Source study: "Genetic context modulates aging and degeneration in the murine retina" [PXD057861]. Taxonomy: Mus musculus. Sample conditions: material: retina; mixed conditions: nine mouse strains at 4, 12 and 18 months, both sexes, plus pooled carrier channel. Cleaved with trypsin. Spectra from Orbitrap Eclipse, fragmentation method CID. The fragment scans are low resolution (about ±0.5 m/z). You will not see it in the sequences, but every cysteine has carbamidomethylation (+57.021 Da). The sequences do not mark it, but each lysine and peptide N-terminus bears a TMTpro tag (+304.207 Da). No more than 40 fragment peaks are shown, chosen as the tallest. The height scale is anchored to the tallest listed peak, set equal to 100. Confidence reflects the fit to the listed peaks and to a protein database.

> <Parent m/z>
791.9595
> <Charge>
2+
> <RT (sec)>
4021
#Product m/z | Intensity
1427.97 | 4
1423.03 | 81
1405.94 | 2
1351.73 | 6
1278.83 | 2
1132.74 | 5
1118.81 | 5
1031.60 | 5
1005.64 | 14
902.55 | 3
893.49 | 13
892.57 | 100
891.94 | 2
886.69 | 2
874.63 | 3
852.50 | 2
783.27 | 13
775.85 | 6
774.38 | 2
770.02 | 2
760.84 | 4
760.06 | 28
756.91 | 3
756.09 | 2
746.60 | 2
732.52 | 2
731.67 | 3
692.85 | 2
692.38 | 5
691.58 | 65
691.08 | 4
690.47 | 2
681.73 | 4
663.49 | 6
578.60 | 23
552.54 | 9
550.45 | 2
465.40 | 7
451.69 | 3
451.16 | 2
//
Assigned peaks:
451.69 → y1
552.54 → y2
681.73 → y3
892.57 → y5
1005.64 → y6
1118.81 → y7
465.40 → b1
578.60 → b2
691.58 → b3
902.55 → b5
1031.60 → b6
1132.74 → b7
550.45 → a2
783.27 → p-H2O^2+
692.38 → b3 isotope
893.49 → y5 isotope
Match: CIIPNETK
Probability correct: 0.50
Alternative assignments: CLIPNETK (0.50)
The I/L forms fit the peaks equally well.